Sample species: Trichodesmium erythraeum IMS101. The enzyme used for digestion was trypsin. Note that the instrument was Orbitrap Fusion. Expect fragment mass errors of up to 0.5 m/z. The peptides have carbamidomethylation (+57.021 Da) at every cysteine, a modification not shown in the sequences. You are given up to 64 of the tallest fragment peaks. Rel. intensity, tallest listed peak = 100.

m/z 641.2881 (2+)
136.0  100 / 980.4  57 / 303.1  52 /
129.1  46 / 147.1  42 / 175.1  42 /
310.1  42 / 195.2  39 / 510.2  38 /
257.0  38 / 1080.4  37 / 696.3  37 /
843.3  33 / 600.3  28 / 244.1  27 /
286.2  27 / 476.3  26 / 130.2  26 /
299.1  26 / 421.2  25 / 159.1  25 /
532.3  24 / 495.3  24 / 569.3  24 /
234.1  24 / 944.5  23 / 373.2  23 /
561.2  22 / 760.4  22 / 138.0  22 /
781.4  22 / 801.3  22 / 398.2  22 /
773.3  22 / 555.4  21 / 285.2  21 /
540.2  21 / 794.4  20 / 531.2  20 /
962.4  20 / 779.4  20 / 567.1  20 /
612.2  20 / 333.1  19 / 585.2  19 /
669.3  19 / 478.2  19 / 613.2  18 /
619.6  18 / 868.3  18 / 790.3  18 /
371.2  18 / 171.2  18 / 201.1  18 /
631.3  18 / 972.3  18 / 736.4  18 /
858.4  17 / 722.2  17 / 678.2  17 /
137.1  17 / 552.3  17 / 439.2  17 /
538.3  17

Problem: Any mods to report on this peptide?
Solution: No reportable modification.

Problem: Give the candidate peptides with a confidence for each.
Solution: HGWEWFEYK (confidence 99%)

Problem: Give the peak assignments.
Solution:
y1 +K	147.1
y2 +Y	310.1
y3 +E	439.2
b2 +HG	195.2
b4 +WE	510.2
b5 +W	696.3
b6 +F	843.3
b7 +E	972.3
y1-18	129.1
y3-18	421.2
y4-17	569.3
b5-18	678.2
Imm-Y	136.0
Imm-W	159.1

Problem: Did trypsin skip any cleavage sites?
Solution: Missed cleavages: none.

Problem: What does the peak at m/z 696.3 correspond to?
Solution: What appears at m/z 696.3 is b5, namely the first 5 residues (HGWEW), charge 1+.

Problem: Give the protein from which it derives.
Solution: Sucraseferredoxin-like (Tery_3033, Q10ZZ0), residues 241 to 249.